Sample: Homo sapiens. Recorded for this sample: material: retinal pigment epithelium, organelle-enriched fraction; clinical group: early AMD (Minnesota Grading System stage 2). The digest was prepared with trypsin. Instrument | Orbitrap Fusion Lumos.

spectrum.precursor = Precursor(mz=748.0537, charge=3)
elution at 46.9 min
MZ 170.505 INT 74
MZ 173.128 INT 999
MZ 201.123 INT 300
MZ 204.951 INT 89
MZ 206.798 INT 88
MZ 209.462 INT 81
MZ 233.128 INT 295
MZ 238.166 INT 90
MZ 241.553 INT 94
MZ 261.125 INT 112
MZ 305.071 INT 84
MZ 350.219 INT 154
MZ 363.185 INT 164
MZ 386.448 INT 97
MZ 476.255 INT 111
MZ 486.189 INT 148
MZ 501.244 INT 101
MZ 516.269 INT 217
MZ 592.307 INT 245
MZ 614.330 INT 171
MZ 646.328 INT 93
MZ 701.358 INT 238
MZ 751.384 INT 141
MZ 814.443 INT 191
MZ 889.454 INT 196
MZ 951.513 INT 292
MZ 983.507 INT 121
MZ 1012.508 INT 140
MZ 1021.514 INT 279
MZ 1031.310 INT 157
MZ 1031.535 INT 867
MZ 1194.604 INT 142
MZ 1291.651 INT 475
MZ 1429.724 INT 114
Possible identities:
#1 TVYTHVLHPYPTQITQSEK - 0.90
Mods: none
Molecular formula: C102H156N26O31
Mass error: -1.7 ppm
Explained intensity: 75%
Protein match: Dolichyl-diphosphooligosaccharide--protein glycosyltransferase subunit 1 (RPN1, P04843)
Position in protein: 133-151
Organism: Homo sapiens
Measured neutral mass: 2241.139 Da
Cleavage: one end was not made by the enzyme
Fragment annotation: y_3 at 363.185; y_9 at 1031.535; y_9^2+ at 516.269; y_10 at 1194.604; y_11 at 1291.651; y_11^2+ at 646.328; y_15^2+ at 889.454; y_17^2+ at 1021.514; b_2 at 201.123; b_6 at 701.358; b_7 at 814.443; b_8 at 951.513; b_8^2+ at 476.255; y_17-H2O^2+ at 1012.508; a_2 at 173.128; int(PY-CO) at 233.128; int(PY) at 261.125; int(HVL) at 350.219; int(VYTH) at 501.244